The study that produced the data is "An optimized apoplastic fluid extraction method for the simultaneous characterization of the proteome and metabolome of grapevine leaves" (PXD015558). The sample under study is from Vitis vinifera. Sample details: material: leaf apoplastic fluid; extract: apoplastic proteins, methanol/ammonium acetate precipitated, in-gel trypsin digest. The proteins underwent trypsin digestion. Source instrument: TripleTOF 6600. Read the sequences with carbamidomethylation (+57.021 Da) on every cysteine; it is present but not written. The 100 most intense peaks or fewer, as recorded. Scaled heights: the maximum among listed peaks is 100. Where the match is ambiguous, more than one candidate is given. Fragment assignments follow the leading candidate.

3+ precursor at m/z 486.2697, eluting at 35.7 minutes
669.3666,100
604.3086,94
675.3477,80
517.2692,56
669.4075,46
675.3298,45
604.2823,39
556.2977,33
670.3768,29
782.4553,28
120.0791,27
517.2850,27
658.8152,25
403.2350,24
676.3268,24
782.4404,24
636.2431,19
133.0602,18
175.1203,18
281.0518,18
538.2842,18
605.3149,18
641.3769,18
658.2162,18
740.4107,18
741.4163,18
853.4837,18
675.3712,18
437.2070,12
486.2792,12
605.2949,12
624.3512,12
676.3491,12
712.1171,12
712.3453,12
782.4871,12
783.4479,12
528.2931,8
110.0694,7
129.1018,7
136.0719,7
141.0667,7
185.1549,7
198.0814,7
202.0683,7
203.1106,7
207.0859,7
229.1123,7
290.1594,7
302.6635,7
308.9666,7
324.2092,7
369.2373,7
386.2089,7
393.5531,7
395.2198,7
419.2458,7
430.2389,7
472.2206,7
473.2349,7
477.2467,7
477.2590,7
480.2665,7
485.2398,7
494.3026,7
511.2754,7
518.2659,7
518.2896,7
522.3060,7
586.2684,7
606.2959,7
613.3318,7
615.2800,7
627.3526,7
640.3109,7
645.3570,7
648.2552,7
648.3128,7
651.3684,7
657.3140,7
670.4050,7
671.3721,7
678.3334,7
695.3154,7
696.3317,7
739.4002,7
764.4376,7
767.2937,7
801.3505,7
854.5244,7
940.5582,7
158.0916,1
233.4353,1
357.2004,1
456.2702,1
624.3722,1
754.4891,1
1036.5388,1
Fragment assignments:
- 175.1203: y1+ +R
- 290.1594: y2+ +D
- 403.2350: y3+ +L
- 517.2692: y4+ +N
- 604.3086: y5+ +S
- 302.6635: y5++
- 675.3477: y6+ +A
- 556.2977: b5+
- 669.3666: b6+ +L
- 782.4553: b7+ +L
- 853.4837: b8+ +A
- 940.5582: b9+ +S
- 158.0916: y1-NH3+
- 386.2089: y3-NH3+
- 657.3140: y6-H2O+
- 538.2842: b5-H2O+
- 651.3684: b6-H2O+
- 764.4376: b7-H2O+
- 1036.5388: b10-H2O+
- 528.2931: a5+
- 641.3769: a6+
- 480.2665: precursor-H2O+++
- 486.2792: precursor+++
- 110.0694: imm(H)
- 120.0791: imm(F)
- 518.2659: y4+ isotope
- 605.3149: y5+ isotope
- 670.3768: b6+ isotope
- 671.3721: b6+ 2nd isotope
- 676.3491: y6+ isotope
- 783.4479: b7+ isotope
Proposed peptide: FIHSALLASNLDR
Confidence in the match: high, 99%
Mods: none; Molecular formula: C65H105N19O19; Calculated monoisotopic mass: 1455.7834 Da; Precursor mass error: +2.6 ppm; Matched intensity: 49%; Bonds covered: 8 of 12; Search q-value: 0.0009; Residues the ladder does not order: F1-A5